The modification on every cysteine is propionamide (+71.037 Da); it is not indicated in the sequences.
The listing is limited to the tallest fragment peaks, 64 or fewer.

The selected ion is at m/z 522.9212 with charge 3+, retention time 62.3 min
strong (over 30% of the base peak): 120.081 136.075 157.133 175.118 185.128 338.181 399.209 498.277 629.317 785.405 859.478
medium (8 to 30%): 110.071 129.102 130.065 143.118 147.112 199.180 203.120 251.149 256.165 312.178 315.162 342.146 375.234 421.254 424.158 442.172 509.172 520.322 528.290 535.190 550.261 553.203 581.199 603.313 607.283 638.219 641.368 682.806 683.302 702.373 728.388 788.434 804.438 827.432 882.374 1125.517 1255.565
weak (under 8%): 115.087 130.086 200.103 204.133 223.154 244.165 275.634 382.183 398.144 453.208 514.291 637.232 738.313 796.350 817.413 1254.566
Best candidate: LAQEN[-17.0265]GWGVMVSHR (likely)
Explained peaks: 110.071 -> immonium H | 157.133 -> a2 | 175.118 -> y1 | 185.128 -> b2 | 200.103 -> internal-AQ | 312.178 -> y2 | 315.162 -> y5^2+ | 382.183 -> y3-NH3 | 398.144 -> internal-N[-17.0265]GWG | 399.209 -> y3 | 498.277 -> y4 | 629.317 -> y5 | 682.806 -> y12-H2O^2+ | 683.302 -> y12-NH3^2+ | 728.388 -> y6 | 785.405 -> y7 | 1125.517 -> y10 | 1254.566 -> y11 | 1255.565 -> b12

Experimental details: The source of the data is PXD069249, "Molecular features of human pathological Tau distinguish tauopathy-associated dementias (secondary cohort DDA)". The sample material stems from Homo sapiens. Enzymatic digestion was performed using trypsin. Fragment spectra were generated by HCD and measured on Q Exactive HF.